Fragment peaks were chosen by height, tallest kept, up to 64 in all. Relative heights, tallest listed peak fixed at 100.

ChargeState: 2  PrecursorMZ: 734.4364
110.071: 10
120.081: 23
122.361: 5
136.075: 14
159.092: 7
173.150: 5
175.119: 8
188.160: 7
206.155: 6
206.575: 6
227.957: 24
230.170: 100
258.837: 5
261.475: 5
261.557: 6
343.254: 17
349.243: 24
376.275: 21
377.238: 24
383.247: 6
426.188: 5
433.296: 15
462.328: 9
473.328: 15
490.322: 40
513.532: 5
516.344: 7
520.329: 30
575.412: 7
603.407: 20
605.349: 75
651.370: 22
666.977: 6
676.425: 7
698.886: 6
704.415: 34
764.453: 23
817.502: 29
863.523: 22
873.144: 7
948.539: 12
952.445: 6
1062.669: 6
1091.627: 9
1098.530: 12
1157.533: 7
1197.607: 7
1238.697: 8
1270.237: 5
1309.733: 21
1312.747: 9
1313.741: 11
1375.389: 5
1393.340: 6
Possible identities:
1) [+229.1629]-FLDVLMSGK[+229.1629] (confidence 99%)
Calculated mass: 1466.8573 Da | Matched intensity: 62% | Cleavages seen: 8 of 8 | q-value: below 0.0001 | Precursor neutral mass: 1466.858 Da
Matched peaks:
120.081  F immonium
230.170  tag ion
349.243  a1
376.275  y1
377.238  b1
433.296  y2
462.328  a2
490.322  b2
520.329  y3
605.349  b3
651.370  y4
676.425  a4
704.415  b4
764.453  y5
817.502  b5
863.523  y6
948.539  b6
1091.627  y8

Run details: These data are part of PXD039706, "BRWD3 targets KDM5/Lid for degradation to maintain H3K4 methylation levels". Sampled organism(s): Drosophila melanogaster. Experimental condition: material: embryos; time: 18-24 h after egg laying; extract: anti-HA immunoprecipitation; mixed conditions: BRWD3-HA IP and Oregon-R control IP, 3 replicates each. Protease: trypsin. Mass spectrometer: Orbitrap Fusion. Fragmentation method: HCD.